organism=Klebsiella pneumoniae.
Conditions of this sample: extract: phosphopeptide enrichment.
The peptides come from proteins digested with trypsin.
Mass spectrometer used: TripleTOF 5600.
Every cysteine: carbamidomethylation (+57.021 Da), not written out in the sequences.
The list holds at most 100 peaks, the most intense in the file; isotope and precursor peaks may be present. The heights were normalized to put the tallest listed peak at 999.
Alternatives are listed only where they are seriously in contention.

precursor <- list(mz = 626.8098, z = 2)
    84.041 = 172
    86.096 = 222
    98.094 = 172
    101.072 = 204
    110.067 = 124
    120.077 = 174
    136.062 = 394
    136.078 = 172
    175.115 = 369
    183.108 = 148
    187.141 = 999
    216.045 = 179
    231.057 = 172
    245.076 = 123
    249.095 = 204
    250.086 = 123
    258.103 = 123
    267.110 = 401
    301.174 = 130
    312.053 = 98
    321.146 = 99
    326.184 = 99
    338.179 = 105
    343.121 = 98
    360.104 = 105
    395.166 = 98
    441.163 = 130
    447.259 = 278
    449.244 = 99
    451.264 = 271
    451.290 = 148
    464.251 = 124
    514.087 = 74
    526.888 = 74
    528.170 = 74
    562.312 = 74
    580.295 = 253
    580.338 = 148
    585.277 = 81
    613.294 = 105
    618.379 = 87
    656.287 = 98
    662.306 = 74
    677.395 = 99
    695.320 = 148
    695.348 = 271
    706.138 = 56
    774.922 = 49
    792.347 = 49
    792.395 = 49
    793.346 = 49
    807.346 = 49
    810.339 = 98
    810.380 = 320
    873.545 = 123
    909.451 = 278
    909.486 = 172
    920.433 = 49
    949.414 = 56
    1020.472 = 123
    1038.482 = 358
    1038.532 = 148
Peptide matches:
* TIEVDDELYR - 90%
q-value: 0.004 | Observed mass: 1251.605 Da | Order not shown by the fragments: T1-I2, E3-D5, D6-E7, Y9-R10
What each peak is: [(338.18, "y2"), (451.26, "y3"), (695.35, "y5"), (1038.48, "y8"), (792.35, "y6-H2O"), (793.35, "y6-NH3"), (1020.47, "y8-H2O"), (187.14, "a2"), (360.10, "internal DDE"), (86.10, "imm L/I"), (136.08, "imm Y")]